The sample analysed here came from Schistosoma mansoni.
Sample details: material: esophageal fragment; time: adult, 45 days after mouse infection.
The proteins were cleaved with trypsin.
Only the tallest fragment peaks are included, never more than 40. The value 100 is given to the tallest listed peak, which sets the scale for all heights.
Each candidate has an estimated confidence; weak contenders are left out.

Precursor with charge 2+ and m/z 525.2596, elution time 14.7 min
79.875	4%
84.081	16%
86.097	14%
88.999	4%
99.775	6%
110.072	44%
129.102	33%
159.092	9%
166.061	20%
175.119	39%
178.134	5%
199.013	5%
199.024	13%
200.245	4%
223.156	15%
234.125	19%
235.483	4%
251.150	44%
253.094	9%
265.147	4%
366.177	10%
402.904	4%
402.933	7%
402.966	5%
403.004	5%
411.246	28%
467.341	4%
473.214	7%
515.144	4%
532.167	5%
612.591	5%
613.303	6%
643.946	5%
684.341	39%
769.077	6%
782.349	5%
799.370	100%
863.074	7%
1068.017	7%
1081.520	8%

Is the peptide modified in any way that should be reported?
The answer is no.

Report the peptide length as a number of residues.
Length: 9 residues.

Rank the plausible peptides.
LHDASDVHR
Reliability: very high
Other contenders: none found

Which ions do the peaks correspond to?
175.119 -> y1 +R; 411.246 -> y3 +VH; 613.303 -> y5 +SD; 684.341 -> y6 +A; 799.370 -> y7 +D; 251.150 -> b2 +LH; 366.177 -> b3 +D; 782.349 -> y7-NH3; 223.156 -> a2; 253.094 -> internal HD; 86.097 -> imm L/I; 110.072 -> imm H